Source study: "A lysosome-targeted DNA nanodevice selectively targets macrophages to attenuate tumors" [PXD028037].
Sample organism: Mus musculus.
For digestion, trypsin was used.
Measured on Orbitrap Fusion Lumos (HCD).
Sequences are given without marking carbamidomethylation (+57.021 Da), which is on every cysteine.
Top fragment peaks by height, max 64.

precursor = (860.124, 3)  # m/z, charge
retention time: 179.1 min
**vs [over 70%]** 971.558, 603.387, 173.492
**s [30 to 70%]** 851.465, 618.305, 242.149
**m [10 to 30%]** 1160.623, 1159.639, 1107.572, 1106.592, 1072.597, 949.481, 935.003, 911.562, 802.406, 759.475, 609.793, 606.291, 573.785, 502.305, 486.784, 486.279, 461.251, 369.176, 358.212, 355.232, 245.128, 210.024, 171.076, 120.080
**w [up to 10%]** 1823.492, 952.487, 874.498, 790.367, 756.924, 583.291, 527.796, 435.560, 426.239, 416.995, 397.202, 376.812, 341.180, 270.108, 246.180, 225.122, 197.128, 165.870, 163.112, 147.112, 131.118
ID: LQLFGQDFSQAALSTPDGVPFIVK (prob. 99%)
Formula: C120H184N28O35; Monoisotopic mass: 2577.3479 Da; Explained intensity: 53%; Backbone bonds with an ion: 13 of 23; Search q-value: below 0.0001; Protein: Rho GTPase-activating protein 45 (Arhgap45, Q3TBD2); Protein's organism: Mus musculus; Order not fixed by the main ion series: L1-Q2, G5-D7, S9-L13, G18-V19, P20-I22
Annotation: y1 = 147.11, y2 = 246.18, y5 = 603.39, y7 = 759.48, y8 = 874.50, y9 = 971.56, y9(2+) = 486.28, y10 = 1072.60, y11 = 1159.64, b2 = 242.15, b3 = 355.23, b4 = 502.31, b7 = 802.41, b8 = 949.48, y10-18(2+) = 527.80, b2-17 = 225.12, int VP = 197.13, int PF = 245.13, int PDG = 270.11, int PFI = 358.21, int PDGV = 369.18, imm F = 120.08, y9(2+) iso1 = 486.78